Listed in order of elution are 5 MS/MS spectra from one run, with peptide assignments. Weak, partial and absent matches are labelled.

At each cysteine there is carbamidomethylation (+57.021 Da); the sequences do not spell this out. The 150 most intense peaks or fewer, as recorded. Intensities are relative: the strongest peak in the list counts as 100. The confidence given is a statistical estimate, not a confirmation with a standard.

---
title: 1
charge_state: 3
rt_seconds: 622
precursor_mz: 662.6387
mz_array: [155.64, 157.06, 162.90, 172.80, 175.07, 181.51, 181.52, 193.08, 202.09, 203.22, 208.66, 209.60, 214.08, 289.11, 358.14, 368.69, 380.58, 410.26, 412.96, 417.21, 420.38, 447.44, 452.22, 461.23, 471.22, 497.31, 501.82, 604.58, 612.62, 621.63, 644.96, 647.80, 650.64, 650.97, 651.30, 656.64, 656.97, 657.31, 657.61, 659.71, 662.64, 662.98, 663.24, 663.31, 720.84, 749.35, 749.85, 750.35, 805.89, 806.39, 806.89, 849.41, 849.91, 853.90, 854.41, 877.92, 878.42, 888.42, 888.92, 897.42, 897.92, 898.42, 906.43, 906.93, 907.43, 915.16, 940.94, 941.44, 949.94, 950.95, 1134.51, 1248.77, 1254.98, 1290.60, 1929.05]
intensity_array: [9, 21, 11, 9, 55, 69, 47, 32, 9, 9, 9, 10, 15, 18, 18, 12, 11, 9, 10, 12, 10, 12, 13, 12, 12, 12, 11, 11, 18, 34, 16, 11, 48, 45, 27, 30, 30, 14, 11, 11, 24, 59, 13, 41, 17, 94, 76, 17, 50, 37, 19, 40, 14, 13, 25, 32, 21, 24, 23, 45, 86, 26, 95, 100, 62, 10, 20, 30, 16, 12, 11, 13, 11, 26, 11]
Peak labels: no assignments
Best hit: unknown

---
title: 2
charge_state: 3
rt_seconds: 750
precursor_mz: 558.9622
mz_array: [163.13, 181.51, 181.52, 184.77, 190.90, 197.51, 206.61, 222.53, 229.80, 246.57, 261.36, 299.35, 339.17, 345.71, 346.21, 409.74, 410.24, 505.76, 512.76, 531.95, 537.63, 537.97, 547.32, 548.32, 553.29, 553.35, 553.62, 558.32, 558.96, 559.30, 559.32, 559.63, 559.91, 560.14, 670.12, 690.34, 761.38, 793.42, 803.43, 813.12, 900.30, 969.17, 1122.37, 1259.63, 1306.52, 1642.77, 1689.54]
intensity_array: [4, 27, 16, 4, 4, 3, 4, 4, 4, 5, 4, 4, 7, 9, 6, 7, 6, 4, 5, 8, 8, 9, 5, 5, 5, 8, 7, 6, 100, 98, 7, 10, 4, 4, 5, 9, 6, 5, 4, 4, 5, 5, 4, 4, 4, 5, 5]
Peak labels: 339.17 y6-NH3^2, 345.71 b6^2, 346.21 b6^2 M+1, 409.74 b7^2, 410.24 b7^2 M+1, 537.63 prec-CH4SO^3, 537.97 prec-CH4SO^3 M+1, 547.32 y5, 553.29 prec-NH3^3, 553.35 b5, 553.62 prec-NH3^3 M+1, 558.96 prec^3, 559.30 prec^3 M+1, 559.63 prec^3 M+2, 793.42 y7-CH4SO
Best hit: SRLPVHQYM(ox)TTAVR (confidence 75%)

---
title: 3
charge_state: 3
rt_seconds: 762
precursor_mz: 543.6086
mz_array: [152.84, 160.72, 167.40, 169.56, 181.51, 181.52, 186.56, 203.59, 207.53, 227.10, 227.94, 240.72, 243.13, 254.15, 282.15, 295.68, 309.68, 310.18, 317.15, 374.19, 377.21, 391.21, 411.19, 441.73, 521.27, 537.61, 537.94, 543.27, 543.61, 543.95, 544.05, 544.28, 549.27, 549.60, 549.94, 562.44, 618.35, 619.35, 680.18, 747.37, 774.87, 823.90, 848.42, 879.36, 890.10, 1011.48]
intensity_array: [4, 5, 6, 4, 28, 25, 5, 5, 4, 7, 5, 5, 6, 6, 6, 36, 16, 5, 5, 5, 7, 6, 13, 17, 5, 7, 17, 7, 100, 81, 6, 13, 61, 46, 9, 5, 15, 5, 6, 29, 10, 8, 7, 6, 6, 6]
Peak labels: 309.68 b5^2, 310.18 b5^2 M+1, 317.15 y5-NH3^2, 374.19 y6^2, 391.21 b6^2, 441.73 b7^2, 521.27 y4, 537.61 prec-H2O^3, 543.61 prec^3, 543.95 prec^3 M+1, 544.28 prec^3 M+2, 618.35 b5, 619.35 b5 M+1, 747.37 y6, 848.42 y7, 1011.48 y8
Best hit: LRNPHYTPELCTK (confidence 85%)
Precursor mass error: -6.2 ppm; Intensity explained: 47%; Order taken from the database: L1-H5, P8-E9, L10-K13

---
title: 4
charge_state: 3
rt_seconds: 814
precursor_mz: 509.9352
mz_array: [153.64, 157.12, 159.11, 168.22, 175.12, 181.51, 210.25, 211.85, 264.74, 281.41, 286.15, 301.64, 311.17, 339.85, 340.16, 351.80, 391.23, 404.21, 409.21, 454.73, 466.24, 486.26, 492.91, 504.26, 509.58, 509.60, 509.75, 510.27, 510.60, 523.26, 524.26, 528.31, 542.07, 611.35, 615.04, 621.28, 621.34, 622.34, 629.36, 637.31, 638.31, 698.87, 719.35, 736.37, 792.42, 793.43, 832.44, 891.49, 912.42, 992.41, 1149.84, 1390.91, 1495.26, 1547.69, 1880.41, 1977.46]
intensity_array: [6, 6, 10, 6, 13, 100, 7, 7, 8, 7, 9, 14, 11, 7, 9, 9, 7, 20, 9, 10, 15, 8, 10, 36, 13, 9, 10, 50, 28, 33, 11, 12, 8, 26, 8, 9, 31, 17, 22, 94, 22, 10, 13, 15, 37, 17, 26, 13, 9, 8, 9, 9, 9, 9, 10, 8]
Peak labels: 175.12 y1, 286.15 y2-NH3, 466.24 y3, 504.26 prec-NH3^3, 523.26 y4, 524.26 y4 M+1, 528.31 b5, 611.35 b6-H2O, 629.36 b6, 637.31 y5, 638.31 y5 M+1, 719.35 y6-NH3, 736.37 y6, 792.42 b7, 793.43 b7 M+1, 891.49 b8
Best hit: KGQTLTYVNGYQR (confidence 99%)
Precursor mass error: -0.2 ppm; Intensity explained: 41%; Species: Chlamydomonas reinhardtii; Order taken from the database: K1-L5, Y11-Q12

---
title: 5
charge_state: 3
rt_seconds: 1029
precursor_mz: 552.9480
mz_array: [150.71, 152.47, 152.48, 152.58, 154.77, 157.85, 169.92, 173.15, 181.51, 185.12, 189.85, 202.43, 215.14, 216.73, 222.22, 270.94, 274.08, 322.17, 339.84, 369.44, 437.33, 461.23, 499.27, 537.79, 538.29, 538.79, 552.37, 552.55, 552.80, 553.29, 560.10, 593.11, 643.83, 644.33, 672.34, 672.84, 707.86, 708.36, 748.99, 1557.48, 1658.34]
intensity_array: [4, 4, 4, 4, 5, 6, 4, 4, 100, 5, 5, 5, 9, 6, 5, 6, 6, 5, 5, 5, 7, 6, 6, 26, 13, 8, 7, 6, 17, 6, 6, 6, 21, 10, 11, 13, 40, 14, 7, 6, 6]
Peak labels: 152.58 y2^2, 215.14 a2, 537.79 y8^2, 538.29 y8^2 M+1, 538.79 y8^2 M+2, 643.83 y10^2, 644.33 y10^2 M+1, 672.34 y11^2, 672.84 y11^2 M+1, 707.86 y12^2, 708.36 y12^2 M+1
Best hit: ELAGPDPLREQFER (confidence 90%)
Precursor mass error: -2.8 ppm; Intensity explained: 38%; Species: Chlamydomonas reinhardtii; Order taken from the database: E1-L2, P5-D6, P7-F12, E13-R14

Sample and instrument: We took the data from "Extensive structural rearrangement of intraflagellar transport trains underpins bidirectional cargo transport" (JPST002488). The material is from Chlamydomonas reinhardtii. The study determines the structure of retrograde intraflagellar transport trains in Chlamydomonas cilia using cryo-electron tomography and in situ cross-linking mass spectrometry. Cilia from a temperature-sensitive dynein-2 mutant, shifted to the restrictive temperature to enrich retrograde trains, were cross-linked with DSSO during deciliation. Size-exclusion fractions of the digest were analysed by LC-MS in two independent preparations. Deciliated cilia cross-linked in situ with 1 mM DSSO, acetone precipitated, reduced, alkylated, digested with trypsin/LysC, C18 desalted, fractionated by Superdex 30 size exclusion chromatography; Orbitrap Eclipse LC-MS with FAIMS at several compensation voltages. Conditions of this sample: strain: CC-4422 (dhc1b-3, mt+); genotype: dhc1b-3 temperature-sensitive dynein-2 heavy chain mutant; material: cilia; treatment: 34 °C for 10 hours, in situ DSSO cross-linking; medium: Tris-acetate-phosphate (TAP); extract: DSSO cross-linked peptides, size exclusion chromatography fraction; fraction: SEC A2. Proteins were proteolysed with trypsin. MS/MS acquired on Orbitrap Eclipse.